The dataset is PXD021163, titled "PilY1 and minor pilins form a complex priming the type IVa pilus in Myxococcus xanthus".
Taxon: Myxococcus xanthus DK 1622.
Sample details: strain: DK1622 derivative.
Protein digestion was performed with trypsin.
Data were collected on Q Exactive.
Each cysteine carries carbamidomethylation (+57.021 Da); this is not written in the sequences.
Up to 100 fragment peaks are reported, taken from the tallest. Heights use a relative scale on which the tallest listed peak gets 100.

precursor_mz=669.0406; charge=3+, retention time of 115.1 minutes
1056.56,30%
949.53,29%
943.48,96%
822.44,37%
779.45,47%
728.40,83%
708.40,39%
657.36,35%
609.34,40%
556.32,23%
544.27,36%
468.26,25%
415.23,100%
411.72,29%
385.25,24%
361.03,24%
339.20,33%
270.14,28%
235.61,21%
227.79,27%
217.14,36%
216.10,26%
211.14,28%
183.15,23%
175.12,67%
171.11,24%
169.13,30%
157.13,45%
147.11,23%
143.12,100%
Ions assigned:
147.11	y1 +K
415.23	y4 +GPN
544.27	y5 +E
657.36	y6 +L
728.40	y7 +A
943.48	y9 +SQ
1056.56	y10 +L
171.11	b2 +GL
708.40	b7
779.45	b8 +A
949.53	b10 +VA
143.12	a2
183.15	internal LP-CO
211.14	internal LP
216.10	internal SQ
339.20	internal PLQ
609.34	internal PLQQAA
First choice: GLPLQQAAVALSQALEGPNK - very high
Modifications: none
Elemental formula: C88H149N25O28
Theoretical neutral mass: 2004.1004 Da
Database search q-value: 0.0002
Organism: Myxococcus xanthus
Neutral mass: 2004.100 Da
Stretches of unproven order: G1-L2, P3-A7, V9-A10, S12-Q13, G17-N19